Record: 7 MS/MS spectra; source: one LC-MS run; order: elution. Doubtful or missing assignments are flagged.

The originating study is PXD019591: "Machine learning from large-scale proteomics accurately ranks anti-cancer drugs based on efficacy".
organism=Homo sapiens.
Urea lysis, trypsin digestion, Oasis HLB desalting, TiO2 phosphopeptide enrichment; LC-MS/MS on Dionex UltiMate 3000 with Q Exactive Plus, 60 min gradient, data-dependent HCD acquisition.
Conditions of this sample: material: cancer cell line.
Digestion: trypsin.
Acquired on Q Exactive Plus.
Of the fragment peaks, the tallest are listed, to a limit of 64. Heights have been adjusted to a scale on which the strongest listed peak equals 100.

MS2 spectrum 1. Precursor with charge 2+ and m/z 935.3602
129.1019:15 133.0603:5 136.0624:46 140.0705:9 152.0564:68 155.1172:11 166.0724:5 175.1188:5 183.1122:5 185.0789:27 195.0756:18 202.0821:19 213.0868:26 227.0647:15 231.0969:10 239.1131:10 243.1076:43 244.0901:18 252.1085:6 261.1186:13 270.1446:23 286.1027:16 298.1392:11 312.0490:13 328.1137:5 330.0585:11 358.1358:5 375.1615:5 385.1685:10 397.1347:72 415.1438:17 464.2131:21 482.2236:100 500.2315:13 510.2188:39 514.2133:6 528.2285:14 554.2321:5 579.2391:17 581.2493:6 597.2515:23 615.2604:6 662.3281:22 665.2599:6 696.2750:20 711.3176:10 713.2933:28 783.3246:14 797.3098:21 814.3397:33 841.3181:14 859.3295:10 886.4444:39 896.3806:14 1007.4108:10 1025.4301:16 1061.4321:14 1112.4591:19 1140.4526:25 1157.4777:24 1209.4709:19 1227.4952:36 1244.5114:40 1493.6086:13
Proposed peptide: ETDS(ph)LSDEVTHNSNQN, highly likely
Labelled peaks: 133.0603 -> y1, 213.0868 -> b2-H2O, 231.0969 -> b2, 243.1076 -> y2-H2O, 244.0901 -> y2-NH3, 261.1186 -> y2, 328.1137 -> b3-H2O, 358.1358 -> y3-NH3, 375.1615 -> y3, 415.1438 -> b4-H3PO4, 528.2285 -> b5-H3PO4, 579.2391 -> y10^2+, 615.2604 -> b6-H3PO4, 713.2933 -> y6, 797.3098 -> y7-NH3, 814.3397 -> y7, 859.3295 -> b8-H3PO4, 896.3806 -> y8-NH3, 1025.4301 -> y9-NH3, 1140.4526 -> y10-NH3, 1157.4777 -> y10, 1244.5114 -> y11

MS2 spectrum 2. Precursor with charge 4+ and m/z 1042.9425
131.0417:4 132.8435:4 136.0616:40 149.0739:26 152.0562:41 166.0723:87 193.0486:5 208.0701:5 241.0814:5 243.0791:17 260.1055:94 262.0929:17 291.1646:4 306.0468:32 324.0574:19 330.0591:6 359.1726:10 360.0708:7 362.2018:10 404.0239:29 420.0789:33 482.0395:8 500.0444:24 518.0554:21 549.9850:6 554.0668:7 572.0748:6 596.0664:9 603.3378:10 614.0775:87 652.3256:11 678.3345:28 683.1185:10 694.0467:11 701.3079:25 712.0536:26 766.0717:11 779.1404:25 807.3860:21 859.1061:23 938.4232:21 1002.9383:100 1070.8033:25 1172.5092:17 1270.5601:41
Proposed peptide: MQVDQEEPHVEEQQQQTPAENKAES(ph)EEMETSQAGSK via the M+2 peak, highly likely or MQVDQEEPHVEEQQQQT(ph)PAENKAESEEMETSQAGSK via the M+2 peak, less likely
Labelled peaks under the best match: 243.0791 -> b2-NH3, 260.1055 -> b2, 291.1646 -> y3, 359.1726 -> b3, 362.2018 -> y4, 678.3345 -> y7, 807.3860 -> y8, 938.4232 -> y9, 1002.9383 -> y19-H3PO4^2+, 1172.5092 -> b20-H2O^2+

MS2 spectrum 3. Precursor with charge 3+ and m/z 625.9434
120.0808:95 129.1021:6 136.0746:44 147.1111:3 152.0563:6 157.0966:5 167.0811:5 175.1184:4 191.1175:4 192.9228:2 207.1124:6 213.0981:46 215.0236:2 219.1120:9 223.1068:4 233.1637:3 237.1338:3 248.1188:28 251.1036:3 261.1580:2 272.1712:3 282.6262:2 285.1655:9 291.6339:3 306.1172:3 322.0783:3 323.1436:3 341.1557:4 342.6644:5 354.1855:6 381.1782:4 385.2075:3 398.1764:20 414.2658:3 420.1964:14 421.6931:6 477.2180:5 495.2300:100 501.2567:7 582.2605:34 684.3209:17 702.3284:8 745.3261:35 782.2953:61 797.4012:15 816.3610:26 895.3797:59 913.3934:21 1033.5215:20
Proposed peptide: RQS(ph)FGGSLFAYSPGGAHG, almost certain
Labelled peaks: 120.0808 -> imm. F, 136.0746 -> imm. Y, 191.1175 -> internal-FA-CO, 213.0981 -> y2, 219.1120 -> internal-FA, 223.1068 -> internal-YS-CO, 233.1637 -> internal-LF-CO, 248.1188 -> y6^2+, 251.1036 -> internal-YS, 261.1580 -> internal-LF, 282.6262 -> y7-H2O^2+, 285.1655 -> b2, 291.6339 -> y7^2+, 323.1436 -> y4-H2O, 341.1557 -> y4, 354.1855 -> b3-H3PO4, 398.1764 -> y5, 420.1964 -> internal-PGGAH, 495.2300 -> y6, 501.2567 -> b4-H3PO4, 582.2605 -> y7, 702.3284 -> b7-H3PO4, 745.3261 -> y8, 782.2953 -> b7-H2O, 816.3610 -> y9, 895.3797 -> b8-H2O, 913.3934 -> b8, 1033.5215 -> b10-H3PO4

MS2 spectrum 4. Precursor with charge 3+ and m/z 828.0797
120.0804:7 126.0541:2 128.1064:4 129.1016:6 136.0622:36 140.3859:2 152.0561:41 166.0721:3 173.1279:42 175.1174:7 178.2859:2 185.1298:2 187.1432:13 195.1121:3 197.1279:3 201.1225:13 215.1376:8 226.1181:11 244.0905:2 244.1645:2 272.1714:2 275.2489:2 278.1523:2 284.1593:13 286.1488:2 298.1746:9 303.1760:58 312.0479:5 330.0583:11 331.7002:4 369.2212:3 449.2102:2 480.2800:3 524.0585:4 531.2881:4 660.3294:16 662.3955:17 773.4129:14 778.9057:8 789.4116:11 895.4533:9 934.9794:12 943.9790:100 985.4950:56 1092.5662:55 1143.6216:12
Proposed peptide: SITIT(ph)PPDRYDSLGLLELDQR, almost certain
Labelled peaks: 173.1279 -> a2, 175.1174 -> y1, 187.1432 -> internal-IT-CO, 195.1121 -> internal-PP, 197.1279 -> internal-IT-H2O, 201.1225 -> b2, 215.1376 -> internal-IT, 244.0905 -> internal-DQ, 284.1593 -> b3-H2O, 286.1488 -> y2-NH3, 303.1760 -> y2, 531.2881 -> y4, 660.3294 -> y5, 773.4129 -> y6, 789.4116 -> y13^2+, 895.4533 -> y15^2+, 934.9794 -> y16-H2O^2+, 943.9790 -> y16^2+, 985.4950 -> y17-H3PO4^2+, 1092.5662 -> y19-H3PO4^2+, 1143.6216 -> y10

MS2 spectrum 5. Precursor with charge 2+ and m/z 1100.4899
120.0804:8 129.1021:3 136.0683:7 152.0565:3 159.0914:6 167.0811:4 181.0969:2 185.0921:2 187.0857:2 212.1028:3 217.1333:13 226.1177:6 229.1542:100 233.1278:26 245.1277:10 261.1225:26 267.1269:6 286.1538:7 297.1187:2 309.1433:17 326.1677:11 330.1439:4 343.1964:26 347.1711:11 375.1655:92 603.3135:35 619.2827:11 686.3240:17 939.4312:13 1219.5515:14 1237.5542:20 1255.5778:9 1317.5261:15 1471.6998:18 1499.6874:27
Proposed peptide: VWEDRPSSAGST(ph)PFPYNPL, less likely or VWEDRPS(ph)SAGSTPFPYNPL, less likely or VWEDRPSS(ph)AGSTPFPYNPL, less likely or VWEDRPSSAGS(ph)TPFPYNPL, less likely
Labelled peaks under the best match: 120.0804 -> imm. F, 159.0914 -> imm. W, 167.0811 -> internal-PS-H2O, 185.0921 -> internal-PS, 212.1028 -> internal-NP, 217.1333 -> internal-PF-CO, 229.1542 -> y2, 233.1278 -> internal-PY-CO, 245.1277 -> internal-PF, 261.1225 -> internal-PY, 286.1538 -> b2, 326.1677 -> y3-NH3, 343.1964 -> y3, 375.1655 -> internal-PYN, 603.3135 -> y5, 619.2827 -> internal-PFPYN, 686.3240 -> b5, 939.4312 -> b8-H2O, 1255.5778 -> b12-H3PO4, 1499.6874 -> b14-H3PO4

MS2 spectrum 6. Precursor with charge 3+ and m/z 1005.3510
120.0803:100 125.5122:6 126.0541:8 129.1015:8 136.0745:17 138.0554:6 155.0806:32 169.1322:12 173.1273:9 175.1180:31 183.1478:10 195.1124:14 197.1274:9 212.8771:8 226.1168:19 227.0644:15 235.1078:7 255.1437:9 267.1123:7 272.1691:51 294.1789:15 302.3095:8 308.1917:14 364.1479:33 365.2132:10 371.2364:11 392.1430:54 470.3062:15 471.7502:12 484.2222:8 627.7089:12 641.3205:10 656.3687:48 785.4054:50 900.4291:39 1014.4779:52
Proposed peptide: S(ph)DFVES(ph)EAEES(ph)EEEYNDEGEVVPR, about even or SDFVES(ph)EAEES(ph)EEEY(ph)NDEGEVVPR, less likely or S(ph)DFVES(ph)EAEESEEEY(ph)NDEGEVVPR, less likely or S(ph)DFVESEAEES(ph)EEEY(ph)NDEGEVVPR, less likely
Labelled peaks under the best match: 120.0803 -> imm. F, 136.0745 -> imm. Y, 169.1322 -> internal-VP-CO, 175.1180 -> y1, 197.1274 -> internal-VP, 255.1437 -> y2-NH3, 272.1691 -> y2, 371.2364 -> y3, 470.3062 -> y4, 656.3687 -> y6, 785.4054 -> y7, 900.4291 -> y8, 1014.4779 -> y9

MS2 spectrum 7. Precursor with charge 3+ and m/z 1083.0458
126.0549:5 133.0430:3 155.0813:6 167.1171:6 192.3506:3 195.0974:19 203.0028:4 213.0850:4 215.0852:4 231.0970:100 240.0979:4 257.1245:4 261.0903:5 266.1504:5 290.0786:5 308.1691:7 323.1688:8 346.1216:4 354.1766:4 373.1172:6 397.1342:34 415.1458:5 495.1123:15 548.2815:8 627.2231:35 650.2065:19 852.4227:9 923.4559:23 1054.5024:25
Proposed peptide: GHLTSLQDAMC(cam)ETMEQQLS(ph)S(ph)DPDS(ph)DPD, about even or GHLTSLQDAMC(cam)ET(ph)MEQQLS(ph)SDPDS(ph)DPD, less likely or GHLTSLQDAMC(cam)ET(ph)MEQQLSS(ph)DPDS(ph)DPD, less likely
Labelled peaks under the best match: 133.0430 -> imm. C(cam), 213.0850 -> y2-H2O, 231.0970 -> y2, 257.1245 -> internal-QQ, 261.0903 -> internal-ME, 290.0786 -> internal-C(cam)E, 308.1691 -> b3, 346.1216 -> y3, 415.1458 -> y4-H3PO4, 495.1123 -> y4-H2O, 627.2231 -> y6-H3PO4, 852.4227 -> b8, 923.4559 -> b9, 1054.5024 -> b10